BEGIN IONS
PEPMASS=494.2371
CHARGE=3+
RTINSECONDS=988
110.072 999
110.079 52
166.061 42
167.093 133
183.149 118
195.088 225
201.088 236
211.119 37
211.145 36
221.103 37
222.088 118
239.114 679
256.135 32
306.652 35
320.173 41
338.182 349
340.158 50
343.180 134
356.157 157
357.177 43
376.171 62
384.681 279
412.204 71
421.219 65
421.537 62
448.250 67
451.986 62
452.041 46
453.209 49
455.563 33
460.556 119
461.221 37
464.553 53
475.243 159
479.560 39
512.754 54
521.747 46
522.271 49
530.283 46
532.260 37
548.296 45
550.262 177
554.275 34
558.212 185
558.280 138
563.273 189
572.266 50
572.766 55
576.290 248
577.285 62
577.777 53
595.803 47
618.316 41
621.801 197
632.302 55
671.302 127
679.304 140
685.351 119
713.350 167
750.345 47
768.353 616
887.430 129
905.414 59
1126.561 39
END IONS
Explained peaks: 356.16 is y3 +HEA | 558.21 is y5 +SD | 671.30 is y6 +L | 768.35 is y7 +P | 384.68 is y7++ | 905.41 is y8 +H | 453.21 is y8++ | 572.27 is y10++ +TH | 621.80 is y11++ +V | 460.56 is y12+++ +H | 239.11 is b2 +TH | 338.18 is b3 +V | 576.29 is b5 +TH | 713.35 is b6 +H | 357.18 is b6++ | 563.27 is b10++ | 201.09 is y2-H2O | 750.35 is y7-H2O | 221.10 is b2-H2O | 320.17 is b3-H2O | 421.22 is b4-H2O | 558.28 is b5-H2O | 554.28 is b10-H2O++ | 211.12 is a2 | 548.30 is a5 | 685.35 is a6 | 183.15 is PL-CO internal | 211.15 is PL internal | 376.17 is THH internal | 475.24 is HVTH internal | 550.26 is PLSDH internal | 679.30 is PLSDHE internal | 110.07 is imm(H) | 572.77 is y10++ iso1
Proposed peptides:
#1 THVTHHPLSDHEA 0.50
#2 THVTHHPISDHEA 0.50

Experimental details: Derived from Homo sapiens. MS2 fragmentation method: HCD.